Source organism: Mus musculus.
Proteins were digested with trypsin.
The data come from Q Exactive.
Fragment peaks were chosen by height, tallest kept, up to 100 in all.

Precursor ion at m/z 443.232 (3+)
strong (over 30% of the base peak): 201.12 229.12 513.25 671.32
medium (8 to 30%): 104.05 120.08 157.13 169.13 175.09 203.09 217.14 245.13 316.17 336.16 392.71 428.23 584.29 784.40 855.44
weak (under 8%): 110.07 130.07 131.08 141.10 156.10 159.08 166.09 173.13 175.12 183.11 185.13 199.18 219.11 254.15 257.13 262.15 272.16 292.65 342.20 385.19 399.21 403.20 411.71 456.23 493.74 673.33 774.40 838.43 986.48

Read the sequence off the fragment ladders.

The 3+ precursor at m/z 443.232 corresponds to a neutral mass of 1326.674 Da.

y ladder (C-terminus first), start = water + proton (19.018):
y1 175.12: +156.10 = R
y2 262.15: +87.03 = S
y3 399.21: +137.06 = H
y4 456.23: +57.02 = G
y5 513.25: +57.02 = G
y6 584.29: +71.04 = A
y7 671.32: +87.03 = S
y8 784.40: +113.08 = L/I
y9 855.44: +71.04 = A
y10 986.48: +131.04 = M
End of the y ladder to MH+: 341.20 = a gap (residues unknown)

Take a proton (1.007) as the start and read the b series from the N-terminus:
b2 229.12: +228.11 = a mass that would fit D + L/I, or E + V, or M + P
b3 342.20: +113.08 = L/I

What the steps support is (228.11 Da)LMALSAGGHSR; they leave the rest open. Mass does not tell L from I, so L stands for either.

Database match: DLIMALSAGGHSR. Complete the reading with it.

228.11 Da is DL, whose residues add up to 228.111.
Its calculated mass is 1326.671 Da, and the precursor gives 1326.674.

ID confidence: almost certain
Explained peaks:
imm(M): 104.05
imm(H): 110.07
SA-28 internal: 131.08
AL-28 internal: 157.13
SA internal: 159.08
MA-28 internal: 175.09
y1: 175.12
AL internal: 185.13
a2: 201.12
MA internal: 203.09
IM-28 internal: 217.14
b2: 229.12
IM internal: 245.13
ALS-18 internal: 254.15
y5^2: 257.13
y2: 262.15
ALS internal: 272.16
y6^2: 292.65
IMA internal: 316.17
y7^2: 336.16
b3: 342.20
y8^2: 392.71
y3: 399.21
MALS internal: 403.20
y9^2: 428.23
y4: 456.23
y10^2: 493.74
y5: 513.25
y6: 584.29
y7: 671.32
y8: 784.40
y9-17: 838.43
y9: 855.44
y10: 986.48